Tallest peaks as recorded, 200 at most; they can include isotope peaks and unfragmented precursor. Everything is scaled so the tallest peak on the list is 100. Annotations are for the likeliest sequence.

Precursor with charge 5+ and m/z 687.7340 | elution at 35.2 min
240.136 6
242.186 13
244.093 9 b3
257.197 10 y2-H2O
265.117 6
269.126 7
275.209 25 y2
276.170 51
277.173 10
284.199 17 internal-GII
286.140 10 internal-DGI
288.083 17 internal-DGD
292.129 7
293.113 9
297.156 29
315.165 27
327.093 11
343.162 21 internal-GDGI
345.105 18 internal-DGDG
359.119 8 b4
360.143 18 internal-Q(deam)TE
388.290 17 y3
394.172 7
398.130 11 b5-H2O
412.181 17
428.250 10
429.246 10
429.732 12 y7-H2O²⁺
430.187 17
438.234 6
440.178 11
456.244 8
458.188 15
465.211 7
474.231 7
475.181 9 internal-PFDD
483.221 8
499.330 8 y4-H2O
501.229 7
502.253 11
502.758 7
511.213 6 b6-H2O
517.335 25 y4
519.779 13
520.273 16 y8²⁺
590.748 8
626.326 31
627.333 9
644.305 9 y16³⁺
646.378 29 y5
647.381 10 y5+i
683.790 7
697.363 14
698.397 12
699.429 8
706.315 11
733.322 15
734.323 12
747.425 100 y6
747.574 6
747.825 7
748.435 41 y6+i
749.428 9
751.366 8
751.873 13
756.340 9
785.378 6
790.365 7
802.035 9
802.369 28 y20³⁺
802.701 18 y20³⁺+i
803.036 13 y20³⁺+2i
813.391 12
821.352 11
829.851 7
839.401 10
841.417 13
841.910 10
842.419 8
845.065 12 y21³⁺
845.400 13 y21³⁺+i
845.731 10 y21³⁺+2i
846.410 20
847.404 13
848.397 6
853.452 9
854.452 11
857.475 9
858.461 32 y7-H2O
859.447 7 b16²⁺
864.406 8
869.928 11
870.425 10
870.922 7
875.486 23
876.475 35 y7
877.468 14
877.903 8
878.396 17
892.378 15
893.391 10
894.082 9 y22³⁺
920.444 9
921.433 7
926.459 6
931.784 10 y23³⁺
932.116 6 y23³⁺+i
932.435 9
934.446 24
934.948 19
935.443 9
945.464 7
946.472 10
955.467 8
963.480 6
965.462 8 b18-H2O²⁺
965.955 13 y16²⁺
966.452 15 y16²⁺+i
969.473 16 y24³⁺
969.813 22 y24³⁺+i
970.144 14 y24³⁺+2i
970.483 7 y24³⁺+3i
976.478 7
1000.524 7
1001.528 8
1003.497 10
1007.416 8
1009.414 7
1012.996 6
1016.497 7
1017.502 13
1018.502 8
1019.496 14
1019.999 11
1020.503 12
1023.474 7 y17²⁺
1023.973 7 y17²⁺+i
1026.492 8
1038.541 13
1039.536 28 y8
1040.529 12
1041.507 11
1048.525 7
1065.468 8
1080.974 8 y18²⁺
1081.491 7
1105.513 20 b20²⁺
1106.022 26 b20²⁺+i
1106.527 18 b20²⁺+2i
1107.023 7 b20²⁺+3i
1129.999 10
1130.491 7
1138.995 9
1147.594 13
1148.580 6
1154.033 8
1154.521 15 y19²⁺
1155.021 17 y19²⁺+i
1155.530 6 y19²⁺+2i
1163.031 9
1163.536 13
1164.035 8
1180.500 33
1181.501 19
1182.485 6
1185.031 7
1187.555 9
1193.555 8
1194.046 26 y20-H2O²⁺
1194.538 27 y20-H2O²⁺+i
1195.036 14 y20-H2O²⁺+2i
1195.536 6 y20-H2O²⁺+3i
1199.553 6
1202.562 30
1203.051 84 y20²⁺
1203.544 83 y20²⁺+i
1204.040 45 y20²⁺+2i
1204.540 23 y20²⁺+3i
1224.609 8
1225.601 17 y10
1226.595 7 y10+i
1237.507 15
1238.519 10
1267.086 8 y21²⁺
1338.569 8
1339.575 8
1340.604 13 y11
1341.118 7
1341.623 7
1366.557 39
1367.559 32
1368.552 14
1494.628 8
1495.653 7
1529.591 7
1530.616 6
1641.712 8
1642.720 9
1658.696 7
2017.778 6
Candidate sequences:
#1 ADGDGIILFKPFDDGRETFDGEYQ(deam)TEELKK (possible)
Measured neutral mass: 3433.634 Da

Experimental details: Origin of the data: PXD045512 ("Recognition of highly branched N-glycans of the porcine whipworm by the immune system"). Sample species: Trichuris suis. Digestion enzyme: trypsin. Spectrometer: Q Exactive.